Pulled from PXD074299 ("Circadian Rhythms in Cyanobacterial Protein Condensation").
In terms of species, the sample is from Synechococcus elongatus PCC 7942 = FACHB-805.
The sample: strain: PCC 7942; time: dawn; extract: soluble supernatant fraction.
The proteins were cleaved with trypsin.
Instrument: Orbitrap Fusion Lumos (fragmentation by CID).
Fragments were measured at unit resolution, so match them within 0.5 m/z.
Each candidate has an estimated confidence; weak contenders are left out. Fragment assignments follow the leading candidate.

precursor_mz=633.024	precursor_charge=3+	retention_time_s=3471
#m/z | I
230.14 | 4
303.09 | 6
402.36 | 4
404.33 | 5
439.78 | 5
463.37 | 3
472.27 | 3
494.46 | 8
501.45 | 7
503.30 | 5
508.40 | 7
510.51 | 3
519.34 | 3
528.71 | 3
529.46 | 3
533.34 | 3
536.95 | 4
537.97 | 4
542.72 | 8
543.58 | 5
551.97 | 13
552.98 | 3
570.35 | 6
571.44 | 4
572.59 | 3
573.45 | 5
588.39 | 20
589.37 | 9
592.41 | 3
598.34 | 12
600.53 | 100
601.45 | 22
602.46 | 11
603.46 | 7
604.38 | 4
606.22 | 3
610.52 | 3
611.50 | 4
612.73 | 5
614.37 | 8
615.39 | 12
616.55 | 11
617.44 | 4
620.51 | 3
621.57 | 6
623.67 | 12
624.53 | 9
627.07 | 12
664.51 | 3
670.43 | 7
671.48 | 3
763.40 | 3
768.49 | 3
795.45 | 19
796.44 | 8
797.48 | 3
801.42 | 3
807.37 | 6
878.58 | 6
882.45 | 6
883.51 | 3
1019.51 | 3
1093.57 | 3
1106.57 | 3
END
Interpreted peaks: 570.35 (y5) | 795.45 (y7 +PQ) | 882.45 (y8 +S) | 1019.51 (y9 +H) | 614.37 (y11^2 +HA) | 472.27 (b2 +[TMT6plex]-EL) | 670.43 (b4 +VV) | 878.58 (b6 +HA) | 439.78 (b6^2) | 508.40 (b7^2 +H) | 551.97 (b8^2 +S) | 600.53 (b9^2 +P) | 627.07 (parent-H2O^3) | 671.48 (b4+i) | 796.44 (y7+i) | 883.51 (y8+i)
Call: [TMT6plex]-ELVVHAHSPQPQIGR (confident, 99%)
Chemical formula: C81[13C]4H138N25[15N]O23
Calculated mass: 1896.0533 Da
Intensity explained: 43%
Bond coverage: 7 of 14
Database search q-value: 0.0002
Protein match: DNA-directed RNA polymerase subunit alpha (rpoA, Q31L30)
Organism: Synechococcus elongatus
Observed mass: 1896.050 Da
Order taken from the database: E1-L2, H5-A6, P11-R15